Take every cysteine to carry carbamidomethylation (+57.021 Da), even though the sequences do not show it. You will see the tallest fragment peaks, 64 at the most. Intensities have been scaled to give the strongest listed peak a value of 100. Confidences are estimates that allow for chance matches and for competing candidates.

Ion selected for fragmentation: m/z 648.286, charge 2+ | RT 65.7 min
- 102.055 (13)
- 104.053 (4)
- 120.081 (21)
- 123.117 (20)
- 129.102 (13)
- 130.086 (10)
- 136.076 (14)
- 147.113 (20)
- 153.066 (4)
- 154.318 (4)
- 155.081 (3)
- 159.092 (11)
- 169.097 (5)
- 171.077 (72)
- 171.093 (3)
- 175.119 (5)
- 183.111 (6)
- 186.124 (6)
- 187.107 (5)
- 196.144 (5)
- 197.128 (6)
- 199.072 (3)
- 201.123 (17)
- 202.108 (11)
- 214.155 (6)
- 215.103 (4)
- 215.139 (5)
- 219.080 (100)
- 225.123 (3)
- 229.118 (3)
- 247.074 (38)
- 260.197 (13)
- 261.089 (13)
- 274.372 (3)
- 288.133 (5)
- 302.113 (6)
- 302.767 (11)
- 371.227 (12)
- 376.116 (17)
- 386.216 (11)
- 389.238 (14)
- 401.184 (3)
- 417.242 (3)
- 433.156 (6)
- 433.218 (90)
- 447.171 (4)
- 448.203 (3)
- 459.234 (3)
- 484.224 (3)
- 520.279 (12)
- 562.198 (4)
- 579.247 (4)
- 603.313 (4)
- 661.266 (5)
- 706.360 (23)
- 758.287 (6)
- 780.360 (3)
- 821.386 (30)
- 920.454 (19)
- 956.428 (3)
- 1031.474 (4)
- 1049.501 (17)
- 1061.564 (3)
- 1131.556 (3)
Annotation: 147.113: y1, 260.197: y2, 389.238: y3, 520.279: y4, 706.360: y5, 821.386: y6, 920.454: y7, 1049.501: y8, 247.074: b2, 376.116: b3, 129.102: y1-H2O, 130.086: y1-NH3, 371.227: y3-H2O, 758.287: b6-H2O, 219.080: a2, 187.107: internal VD-CO, 201.123: internal EV-CO, 215.103: internal VD, 229.118: internal EV, 261.089: internal ME, 302.113: internal DW, 401.184: internal VDW, 433.156: internal DWM, 447.171: internal WME, 562.198: internal DWME, 102.055: imm(E), 104.053: imm(M), 159.092: imm(W)
Candidate: DMEVDWMELK
Confidence: confident
Calculated mass: 1294.5574 Da | Intensity explained: 55% | Backbone bonds with an ion: 8 of 9 | Source protein: Calpain-A (CalpA, Q11002) | Location: 596-605 | Neutral mass: 1294.557 Da

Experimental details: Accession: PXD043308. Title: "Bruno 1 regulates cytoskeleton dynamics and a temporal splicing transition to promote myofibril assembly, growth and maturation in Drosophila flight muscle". Sample from Drosophila melanogaster. The sample: material: flight muscle. The sample was digested using trypsin. The measurements used Q Exactive HF as the mass spectrometer and HCD for fragmentation.